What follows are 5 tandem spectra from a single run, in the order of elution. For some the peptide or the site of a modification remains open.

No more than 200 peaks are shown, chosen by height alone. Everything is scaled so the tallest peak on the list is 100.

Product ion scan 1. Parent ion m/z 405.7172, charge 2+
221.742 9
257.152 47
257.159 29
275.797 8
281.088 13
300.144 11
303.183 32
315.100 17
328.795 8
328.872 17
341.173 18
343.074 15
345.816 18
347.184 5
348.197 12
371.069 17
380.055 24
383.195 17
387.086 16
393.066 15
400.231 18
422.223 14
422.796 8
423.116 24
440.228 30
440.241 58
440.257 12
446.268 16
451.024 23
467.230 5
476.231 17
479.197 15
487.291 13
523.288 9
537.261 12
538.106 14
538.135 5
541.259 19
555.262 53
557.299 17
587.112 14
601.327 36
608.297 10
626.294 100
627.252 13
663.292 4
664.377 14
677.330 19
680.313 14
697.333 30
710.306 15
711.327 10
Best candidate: LAAN(deam)HGAR [probable]
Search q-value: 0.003; Source protein: N-succinylarginine dihydrolase 1 (astB1, Q9AAL4); Protein's organism: Caulobacter vibrioides; Measured neutral mass: 809.420 Da
Peaks accounted for:
303.18: y3
422.22: y4-18
440.24: y4
555.26: y5
626.29: y6
680.31: y7-17
697.33: y7

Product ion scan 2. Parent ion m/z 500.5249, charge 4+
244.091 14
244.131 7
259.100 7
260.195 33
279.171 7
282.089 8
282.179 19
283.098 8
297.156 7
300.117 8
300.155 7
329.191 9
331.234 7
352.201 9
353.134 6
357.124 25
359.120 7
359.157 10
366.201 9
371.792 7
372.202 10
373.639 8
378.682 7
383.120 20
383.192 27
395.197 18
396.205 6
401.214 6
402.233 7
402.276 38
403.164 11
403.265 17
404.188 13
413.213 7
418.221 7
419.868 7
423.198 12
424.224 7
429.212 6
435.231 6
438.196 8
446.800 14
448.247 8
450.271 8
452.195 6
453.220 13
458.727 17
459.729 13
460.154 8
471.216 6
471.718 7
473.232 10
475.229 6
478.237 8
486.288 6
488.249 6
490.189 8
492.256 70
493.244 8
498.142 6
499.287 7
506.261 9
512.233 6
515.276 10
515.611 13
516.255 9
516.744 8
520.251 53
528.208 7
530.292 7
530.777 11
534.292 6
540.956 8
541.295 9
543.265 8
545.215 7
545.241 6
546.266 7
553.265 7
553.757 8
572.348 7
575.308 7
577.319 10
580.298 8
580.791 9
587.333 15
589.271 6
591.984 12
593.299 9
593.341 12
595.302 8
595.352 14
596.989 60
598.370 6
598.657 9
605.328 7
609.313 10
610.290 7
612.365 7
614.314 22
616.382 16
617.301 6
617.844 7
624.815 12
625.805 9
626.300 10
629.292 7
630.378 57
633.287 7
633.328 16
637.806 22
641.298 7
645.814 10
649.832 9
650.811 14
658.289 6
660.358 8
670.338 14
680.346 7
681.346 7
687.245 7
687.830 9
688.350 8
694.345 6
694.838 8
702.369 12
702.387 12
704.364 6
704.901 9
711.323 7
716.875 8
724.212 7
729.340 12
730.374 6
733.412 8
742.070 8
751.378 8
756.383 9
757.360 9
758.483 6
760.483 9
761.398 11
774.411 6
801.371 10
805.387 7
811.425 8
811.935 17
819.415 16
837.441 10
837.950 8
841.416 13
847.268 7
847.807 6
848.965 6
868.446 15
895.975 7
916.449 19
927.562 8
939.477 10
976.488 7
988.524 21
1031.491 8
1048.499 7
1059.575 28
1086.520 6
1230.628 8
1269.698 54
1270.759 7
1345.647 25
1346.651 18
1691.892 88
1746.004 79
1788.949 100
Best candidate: PIPAVDHPLADDKDIAALK [secure]
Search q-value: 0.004; Source protein: Catalase-peroxidase (katG, O31066); Protein's organism: Caulobacter vibrioides; Measured neutral mass: 1998.070 Da
Peaks accounted for:
260.20: y2
282.18: int(IPA)
300.16: int(LAD)
331.23: y3
359.16: int(DDK)
383.19: int(PAVD)
402.28: y4
423.20: int(AVDH)
512.23: int(PLADD)
520.25: int(PAVDH)
530.29: y10(2+)
540.96: y15(3+)
541.30: y15(3+) isotope
575.31: b6-18
596.99: y17(3+)
612.37: y6-18
617.30: int(PAVDHP)
630.38: y6
702.39: a7
730.37: b7
758.48: y7
761.40: y14(2+)
837.44: y16-18(2+)
837.95: y16-18(2+) isotope
988.52: y9
1059.58: y10
1269.70: y12
1691.89: y16
1788.95: y17

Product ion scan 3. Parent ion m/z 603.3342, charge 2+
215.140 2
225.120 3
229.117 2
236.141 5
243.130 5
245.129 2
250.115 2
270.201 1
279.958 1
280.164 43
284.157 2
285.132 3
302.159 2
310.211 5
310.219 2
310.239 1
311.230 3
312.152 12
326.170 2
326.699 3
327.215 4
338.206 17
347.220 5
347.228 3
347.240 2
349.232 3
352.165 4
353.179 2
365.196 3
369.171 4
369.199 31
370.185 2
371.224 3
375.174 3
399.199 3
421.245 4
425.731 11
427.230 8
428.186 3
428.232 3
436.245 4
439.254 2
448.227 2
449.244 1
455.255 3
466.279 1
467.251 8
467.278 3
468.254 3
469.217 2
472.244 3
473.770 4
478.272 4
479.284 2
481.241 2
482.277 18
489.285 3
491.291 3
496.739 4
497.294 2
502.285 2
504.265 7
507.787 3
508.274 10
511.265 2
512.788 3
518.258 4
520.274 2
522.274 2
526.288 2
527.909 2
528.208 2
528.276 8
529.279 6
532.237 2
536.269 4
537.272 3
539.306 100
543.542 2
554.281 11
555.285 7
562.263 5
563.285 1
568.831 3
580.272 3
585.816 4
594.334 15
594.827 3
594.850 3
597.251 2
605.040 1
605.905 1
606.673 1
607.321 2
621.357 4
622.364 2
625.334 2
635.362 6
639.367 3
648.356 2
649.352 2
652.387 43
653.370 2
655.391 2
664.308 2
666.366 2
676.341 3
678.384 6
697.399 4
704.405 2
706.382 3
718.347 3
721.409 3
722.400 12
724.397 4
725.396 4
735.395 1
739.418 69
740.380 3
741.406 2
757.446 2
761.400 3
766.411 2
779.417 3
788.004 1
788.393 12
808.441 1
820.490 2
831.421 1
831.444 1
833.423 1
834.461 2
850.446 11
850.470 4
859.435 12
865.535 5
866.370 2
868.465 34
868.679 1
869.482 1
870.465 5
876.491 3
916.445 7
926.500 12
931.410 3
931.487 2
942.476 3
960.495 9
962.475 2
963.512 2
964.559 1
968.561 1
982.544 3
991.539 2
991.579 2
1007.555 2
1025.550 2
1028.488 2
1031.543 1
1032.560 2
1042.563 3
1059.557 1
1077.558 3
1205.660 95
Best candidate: (pyro)-ELLESLGLGHR [favoured]
Measured neutral mass: 1204.654 Da
Peaks accounted for:
225.12: b2
310.21: a3
326.70: y6(2+)
338.21: b3
365.20: int(GLGH)
369.20: y3
425.73: y8-18(2+)
439.25: a4
449.24: b4-18
467.25: b4
468.25: b4 isotope
482.28: y4
522.27: y5-17
526.29: a5
536.27: b5-18
537.27: b5-18 isotope
539.31: y5
554.28: b5
555.29: b5 isotope
594.33: precursor-18(2+)
594.83: precursor-17(2+)
635.36: y6-17
652.39: y6
706.38: b7-18
721.41: y7-18
722.40: y7-17
724.40: b7
739.42: y7
850.45: y8-18
868.47: y8
876.49: b9-18
1031.54: b10
1205.66: precursor

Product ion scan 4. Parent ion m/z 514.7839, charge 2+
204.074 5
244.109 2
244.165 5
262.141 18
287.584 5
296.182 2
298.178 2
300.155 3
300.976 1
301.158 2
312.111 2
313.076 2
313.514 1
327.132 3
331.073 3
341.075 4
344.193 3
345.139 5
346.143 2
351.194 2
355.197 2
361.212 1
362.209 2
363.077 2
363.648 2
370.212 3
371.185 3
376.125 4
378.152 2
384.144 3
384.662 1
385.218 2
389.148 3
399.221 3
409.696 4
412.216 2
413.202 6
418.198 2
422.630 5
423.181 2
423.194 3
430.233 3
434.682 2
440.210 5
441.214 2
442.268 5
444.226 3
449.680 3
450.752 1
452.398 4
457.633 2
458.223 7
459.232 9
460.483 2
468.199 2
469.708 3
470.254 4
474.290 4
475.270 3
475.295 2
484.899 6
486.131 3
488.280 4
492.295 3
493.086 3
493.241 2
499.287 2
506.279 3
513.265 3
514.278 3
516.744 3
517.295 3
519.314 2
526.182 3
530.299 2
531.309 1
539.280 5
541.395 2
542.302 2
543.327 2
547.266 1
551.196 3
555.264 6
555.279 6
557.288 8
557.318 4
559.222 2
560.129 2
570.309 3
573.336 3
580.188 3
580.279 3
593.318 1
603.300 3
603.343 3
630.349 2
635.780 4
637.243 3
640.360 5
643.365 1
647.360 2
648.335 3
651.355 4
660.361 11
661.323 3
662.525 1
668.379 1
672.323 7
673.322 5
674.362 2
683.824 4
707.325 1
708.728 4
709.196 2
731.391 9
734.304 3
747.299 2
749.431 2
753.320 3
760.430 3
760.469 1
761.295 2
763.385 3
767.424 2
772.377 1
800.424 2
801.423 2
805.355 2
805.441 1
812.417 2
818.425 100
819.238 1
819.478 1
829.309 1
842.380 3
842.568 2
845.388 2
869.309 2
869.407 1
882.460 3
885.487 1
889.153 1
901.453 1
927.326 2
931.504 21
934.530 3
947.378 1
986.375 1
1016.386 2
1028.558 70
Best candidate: PISAGELVDK [secure]
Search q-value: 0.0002; Source protein: Uncharacterized protein (CCNA_01929, A0A0H3C938); Protein's organism: Caulobacter vibrioides; Measured neutral mass: 1027.553 Da
Peaks accounted for:
262.14: y2
298.18: b3
300.16: int(GEL)
345.14: int(SAGE)
346.14: int(SAGE) isotope
361.21: y3
399.22: int(GELV)
474.29: y4
475.30: y4 isotope
506.28: precursor-17(2+)
555.28: b6
603.34: y5
660.36: y6
731.39: y7
749.43: b8-18
767.42: b8
800.42: y8-18
818.43: y8
882.46: b9
931.50: y9
1028.56: precursor

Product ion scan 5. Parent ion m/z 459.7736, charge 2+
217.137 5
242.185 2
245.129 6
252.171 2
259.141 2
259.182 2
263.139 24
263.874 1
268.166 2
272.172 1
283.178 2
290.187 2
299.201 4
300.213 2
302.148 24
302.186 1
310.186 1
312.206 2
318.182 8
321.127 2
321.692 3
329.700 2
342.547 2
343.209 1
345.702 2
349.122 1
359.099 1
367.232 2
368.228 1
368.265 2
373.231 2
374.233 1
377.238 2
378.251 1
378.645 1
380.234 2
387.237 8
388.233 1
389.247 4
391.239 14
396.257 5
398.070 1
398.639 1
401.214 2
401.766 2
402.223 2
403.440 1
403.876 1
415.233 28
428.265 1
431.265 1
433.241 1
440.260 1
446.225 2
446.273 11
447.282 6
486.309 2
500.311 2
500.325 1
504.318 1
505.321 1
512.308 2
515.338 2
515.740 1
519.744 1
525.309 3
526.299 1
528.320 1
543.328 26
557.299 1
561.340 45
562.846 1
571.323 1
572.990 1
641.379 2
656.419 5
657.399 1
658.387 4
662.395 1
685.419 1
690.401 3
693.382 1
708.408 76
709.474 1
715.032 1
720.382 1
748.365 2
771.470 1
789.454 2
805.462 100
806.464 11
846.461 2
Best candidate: LPFGLKPF [secure]
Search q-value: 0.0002; Source protein: Sphingosine kinase/diacylglycerol kinase-related protein (CCNA_01218, A0A0H3C600); Protein's organism: Caulobacter vibrioides; Measured neutral mass: 917.533 Da
Peaks accounted for:
242.19: int(LK)
245.13: y2-18
263.14: y2
302.15: int(PFG)
318.18: int(FGL)
368.23: b7-18(2+)
377.24: b7(2+)
387.24: a4
391.24: y3
415.23: b4
446.27: int(FGLK)
486.31: y4-18
500.33: a5
504.32: y4
505.32: y4 isotope
528.32: b5
543.33: int(PFGLK)
561.34: y5
656.42: b6
708.41: y6
805.46: y7
806.46: y7 isotope

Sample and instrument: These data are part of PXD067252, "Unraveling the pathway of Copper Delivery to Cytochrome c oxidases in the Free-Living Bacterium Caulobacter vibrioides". In terms of species, the sample is from Caulobacter vibrioides NA1000. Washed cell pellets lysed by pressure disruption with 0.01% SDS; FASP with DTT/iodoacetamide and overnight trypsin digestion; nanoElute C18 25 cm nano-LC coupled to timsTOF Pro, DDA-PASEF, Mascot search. Conditions of this sample: strain: NA1000; material: whole cells. The proteins underwent trypsin digestion. Acquisition instrument: timsTOF Pro.